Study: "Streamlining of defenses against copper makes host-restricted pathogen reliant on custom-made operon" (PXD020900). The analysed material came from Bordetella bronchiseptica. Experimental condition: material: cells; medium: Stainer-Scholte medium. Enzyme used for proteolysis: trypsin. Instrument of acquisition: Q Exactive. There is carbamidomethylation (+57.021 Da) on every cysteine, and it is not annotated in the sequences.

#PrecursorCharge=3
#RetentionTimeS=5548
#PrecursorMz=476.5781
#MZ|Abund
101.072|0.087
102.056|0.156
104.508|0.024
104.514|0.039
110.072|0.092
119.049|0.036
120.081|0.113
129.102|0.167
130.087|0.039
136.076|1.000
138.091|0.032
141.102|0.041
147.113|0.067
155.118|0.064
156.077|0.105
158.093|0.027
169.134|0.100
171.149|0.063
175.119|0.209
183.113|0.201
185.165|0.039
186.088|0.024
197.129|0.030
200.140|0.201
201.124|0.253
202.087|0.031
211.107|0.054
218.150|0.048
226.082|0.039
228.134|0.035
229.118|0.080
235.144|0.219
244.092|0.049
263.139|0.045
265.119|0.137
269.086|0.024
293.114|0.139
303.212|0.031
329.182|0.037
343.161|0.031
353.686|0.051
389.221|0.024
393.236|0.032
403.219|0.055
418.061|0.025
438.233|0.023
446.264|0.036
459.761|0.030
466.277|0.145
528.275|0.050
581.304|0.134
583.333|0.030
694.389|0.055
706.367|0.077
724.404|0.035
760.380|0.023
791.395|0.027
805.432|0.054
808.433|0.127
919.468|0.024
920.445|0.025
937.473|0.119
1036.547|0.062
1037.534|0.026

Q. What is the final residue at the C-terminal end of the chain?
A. R, arginine.

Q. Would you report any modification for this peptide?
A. The answer is no.

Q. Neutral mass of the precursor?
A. Result 1426.712 Da; calc: (m/z − 1.00728) × 3.

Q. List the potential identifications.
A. {"VYEVENIDYKR": 0.99}

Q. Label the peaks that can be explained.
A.
- 136.076: Y immonium
- 201.124: int. EV-CO
- 235.144: a2
- 175.119: y1
- 200.140: int. NI-CO
- 102.056: E immonium
- 466.277: y3
- 293.114: int. YE
- 265.119: int. YE-CO
- 581.304: y4
- 808.433: y6
- 937.473: y7
- 229.118: int. EV
- 1036.547: y8
- 694.389: y5
- 211.107: int. EV-H2O
- 244.092: int. EN
- 263.139: b2
- 226.082: int. EN-H2O
- 228.134: int. NI
- 303.212: y2
- 343.161: int. VEN
- 158.093: y1-NH3
- 920.445: y7-NH3
- 919.468: y7-H2O

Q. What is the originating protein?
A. Ribosome maturation factor RimP (rimP, Q7WHG0), residues 55 to 65.